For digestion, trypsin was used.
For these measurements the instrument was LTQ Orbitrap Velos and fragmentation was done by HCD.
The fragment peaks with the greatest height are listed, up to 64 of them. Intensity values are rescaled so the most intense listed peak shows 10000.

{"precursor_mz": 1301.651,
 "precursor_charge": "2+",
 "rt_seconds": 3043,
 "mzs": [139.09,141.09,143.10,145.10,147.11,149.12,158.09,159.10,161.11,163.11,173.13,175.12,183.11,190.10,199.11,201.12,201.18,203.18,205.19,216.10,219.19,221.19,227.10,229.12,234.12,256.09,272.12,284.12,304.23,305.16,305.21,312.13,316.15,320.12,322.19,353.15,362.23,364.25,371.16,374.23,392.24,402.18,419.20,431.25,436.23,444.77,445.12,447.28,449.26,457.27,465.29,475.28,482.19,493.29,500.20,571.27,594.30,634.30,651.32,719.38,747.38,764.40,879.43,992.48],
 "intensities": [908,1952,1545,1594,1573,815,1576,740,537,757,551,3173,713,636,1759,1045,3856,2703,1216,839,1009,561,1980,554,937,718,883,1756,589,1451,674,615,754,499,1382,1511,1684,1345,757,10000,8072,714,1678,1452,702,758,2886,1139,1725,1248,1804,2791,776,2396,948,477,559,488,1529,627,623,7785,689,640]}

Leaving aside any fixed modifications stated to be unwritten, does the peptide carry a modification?
Yes (an iTRAQ 8-plex tag on the N-terminus).

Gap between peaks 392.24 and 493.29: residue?
A gap of 101.05 fits threonine (T), residue mass 101.05.

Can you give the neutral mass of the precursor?
Neutral mass = 2 × (m/z − 1.00728) = 2601.287 Da.

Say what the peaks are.
mz,ion
158.09,y1-NH3+
175.12,y1+
216.10,int. GGT
272.12,int. VGD
284.12,int. PEG
305.16,y2-NH3+
305.21,intact tag
316.15,int. SEV
320.12,int. GDF
322.19,y2+
364.25,a1+
371.16,int. PEGS
392.24,b1+
419.20,y3-NH3+
436.23,y3+
465.29,a2+
475.28,b2-H2O+
493.29,b2+
500.20,int. PEGSE
594.30,y5+
634.30,y6-NH3+
651.32,y6+
719.38,b4+
747.38,y7-NH3+
764.40,y7+
879.43,y8+
992.48,b7+

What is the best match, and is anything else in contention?
1. [iTRAQ8plex]-STPEGSEVGDFLSLDLGGTNFR, firm

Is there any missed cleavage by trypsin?
Zero.

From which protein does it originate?
Hexokinase-4 (Gck, P17712, Rattus norvegicus), residues 64 to 85.

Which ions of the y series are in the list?
y1, y2, y3, y5, y6, y7 and y8.

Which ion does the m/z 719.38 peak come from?
What appears at m/z 719.38 is b4+, namely the first 4 residues (STPE), charge 1+.